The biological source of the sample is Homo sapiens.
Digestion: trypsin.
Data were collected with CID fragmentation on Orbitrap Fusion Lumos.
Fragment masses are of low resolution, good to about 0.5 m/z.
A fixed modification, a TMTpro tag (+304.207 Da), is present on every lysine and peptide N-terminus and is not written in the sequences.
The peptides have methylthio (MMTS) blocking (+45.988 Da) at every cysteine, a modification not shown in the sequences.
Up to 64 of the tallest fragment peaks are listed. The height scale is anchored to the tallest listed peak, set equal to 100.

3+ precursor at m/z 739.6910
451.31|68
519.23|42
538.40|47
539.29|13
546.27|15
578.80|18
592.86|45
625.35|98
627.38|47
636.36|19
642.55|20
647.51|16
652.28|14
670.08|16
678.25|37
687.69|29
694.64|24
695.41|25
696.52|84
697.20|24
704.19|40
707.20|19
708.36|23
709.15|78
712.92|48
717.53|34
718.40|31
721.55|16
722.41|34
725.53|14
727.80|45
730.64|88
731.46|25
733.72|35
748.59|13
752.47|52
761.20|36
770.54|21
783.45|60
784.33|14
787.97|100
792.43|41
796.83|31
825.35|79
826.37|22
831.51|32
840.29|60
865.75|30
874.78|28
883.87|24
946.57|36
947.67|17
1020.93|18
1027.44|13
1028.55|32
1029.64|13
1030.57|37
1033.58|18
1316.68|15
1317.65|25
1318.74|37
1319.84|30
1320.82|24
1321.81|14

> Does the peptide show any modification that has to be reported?
None.

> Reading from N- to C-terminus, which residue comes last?
Lysine (K)

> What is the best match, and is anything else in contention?
1. CSHFPDFSYSASSK	99%

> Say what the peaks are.
| m/z | ion |
|---|---|
| 451.31 | y1 |
| 519.23 | b6^2 |
| 538.40 | y2 |
| 539.29 | y2 13C |
| 592.86 | b7^2 |
| 625.35 | y3 |
| 636.36 | b8^2 |
| 678.25 | b3 |
| 696.52 | y4 |
| 697.20 | y10^2 |
| 733.72 | precursor-H2O^3 |
| 761.20 | b10^2 |
| 770.54 | y11^2 |
| 783.45 | y5 |
| 784.33 | y5 13C |
| 796.83 | b11^2 |
| 825.35 | b4 |
| 826.37 | b4 13C |
| 840.29 | b12^2 |
| 883.87 | b13^2 |
| 946.57 | y6 |
| 947.67 | y6 13C |
| 1033.58 | y7 |

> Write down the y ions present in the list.
y1, y2, y3, y4, y5, y6, y7, y10 and y11.

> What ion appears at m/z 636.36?
The peak at m/z 636.36 is the ion b8^2, which here means the first 8 residues (CSHFPDFS), charge 2+.

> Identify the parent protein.
HMG box transcription factor BBX (BBX, Q8WY36), residues 403 to 416.

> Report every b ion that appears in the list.
b3, b4, b6, b7, b8, b10, b11, b12 and b13.